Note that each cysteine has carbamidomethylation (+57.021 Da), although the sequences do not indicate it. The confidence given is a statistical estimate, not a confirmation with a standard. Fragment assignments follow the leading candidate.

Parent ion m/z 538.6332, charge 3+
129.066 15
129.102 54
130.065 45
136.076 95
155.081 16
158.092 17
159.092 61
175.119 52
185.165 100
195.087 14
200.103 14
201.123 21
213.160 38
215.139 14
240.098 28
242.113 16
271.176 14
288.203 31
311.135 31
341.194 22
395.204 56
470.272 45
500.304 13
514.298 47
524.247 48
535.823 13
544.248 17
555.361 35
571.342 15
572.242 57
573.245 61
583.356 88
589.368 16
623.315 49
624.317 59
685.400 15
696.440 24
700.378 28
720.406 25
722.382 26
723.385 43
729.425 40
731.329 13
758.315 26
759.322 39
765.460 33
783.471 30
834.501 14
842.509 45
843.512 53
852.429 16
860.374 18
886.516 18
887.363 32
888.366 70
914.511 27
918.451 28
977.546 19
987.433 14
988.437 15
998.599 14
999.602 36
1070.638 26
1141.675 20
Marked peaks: y3 +GHK 341.194, y6 +YPV 700.378, y8 +SM 918.451, b4 470.272, b5 +I 583.356, b6 +I 696.440, b7 +S 783.471, b8 +M 914.511, y1-H2O 129.102, b7-H2O 765.460, a5 555.361, a8 886.516, Imm-Y 136.076
Likeliest peptide: RIEAIISMYPVGHK
Reliability: fairly high, 90%
PTMs: none; Precursor error: +1.1 ppm; Share of listed intensity explained: 25%; From protein: NADH dehydrogenase [ubiquinone] flavoprotein 2, mitochondrial (A0A8P4GJ40); Location: 44-57; Measured neutral mass: 1612.878 Da; Order not shown by the fragments: R1-A4, Y9-V11, G12-K14
Probably mixed in: VLEQAAGVLSKPELR (3+, m/z 537.31): y1 175.119, b2 213.160, y2 288.203, y4 514.298, y6 729.425, y7 842.509, y9 998.599

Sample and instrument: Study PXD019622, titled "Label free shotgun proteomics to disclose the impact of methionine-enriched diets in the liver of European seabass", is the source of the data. The sample is from Dicentrarchus labrax. Digestion enzyme: trypsin. Acquisition was done on Q Exactive.